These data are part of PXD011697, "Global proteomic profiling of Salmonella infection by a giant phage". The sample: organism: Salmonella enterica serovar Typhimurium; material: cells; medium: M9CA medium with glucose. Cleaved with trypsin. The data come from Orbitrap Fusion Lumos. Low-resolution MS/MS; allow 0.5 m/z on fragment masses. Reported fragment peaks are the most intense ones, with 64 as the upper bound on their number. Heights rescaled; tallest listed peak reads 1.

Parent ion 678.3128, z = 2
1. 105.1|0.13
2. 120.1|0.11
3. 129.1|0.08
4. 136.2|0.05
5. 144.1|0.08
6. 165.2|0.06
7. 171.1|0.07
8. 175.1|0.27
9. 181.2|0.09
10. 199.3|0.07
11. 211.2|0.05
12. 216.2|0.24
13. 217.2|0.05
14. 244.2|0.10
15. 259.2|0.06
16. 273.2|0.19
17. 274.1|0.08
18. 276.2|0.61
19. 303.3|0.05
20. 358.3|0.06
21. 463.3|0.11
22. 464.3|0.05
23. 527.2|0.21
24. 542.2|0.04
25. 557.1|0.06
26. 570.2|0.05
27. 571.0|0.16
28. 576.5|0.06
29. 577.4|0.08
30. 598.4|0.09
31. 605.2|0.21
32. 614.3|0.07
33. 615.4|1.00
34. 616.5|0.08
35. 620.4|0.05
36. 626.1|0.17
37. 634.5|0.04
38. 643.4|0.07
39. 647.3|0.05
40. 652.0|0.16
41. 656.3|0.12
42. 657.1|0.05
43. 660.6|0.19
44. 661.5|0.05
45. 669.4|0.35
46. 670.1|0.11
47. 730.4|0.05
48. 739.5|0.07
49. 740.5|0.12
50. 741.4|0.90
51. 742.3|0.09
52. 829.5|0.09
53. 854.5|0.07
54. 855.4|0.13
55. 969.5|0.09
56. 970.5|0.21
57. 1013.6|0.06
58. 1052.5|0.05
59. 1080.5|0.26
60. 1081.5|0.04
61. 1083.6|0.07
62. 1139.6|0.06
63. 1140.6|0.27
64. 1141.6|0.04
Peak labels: 175.1 [y1 +R], 615.4 [y5], 730.4 [y6 +D], 829.5 [y7 +V], 527.2 [b4], 741.4 [b6 +VD], 598.4 [y5-NH3], 1052.5 [a9], 276.2 [y2 or b2], 1080.5 [y9 or b9], 669.4 [precursor-H2O++], 616.5 [y5 iso1], 742.3 [b6 iso1]
Ranked matches:
1. FQNDVDPIETR plus a sodium ion in place of a proton (+21.982 Da), site not determined (0.90)
Observed mass: 1354.611 Da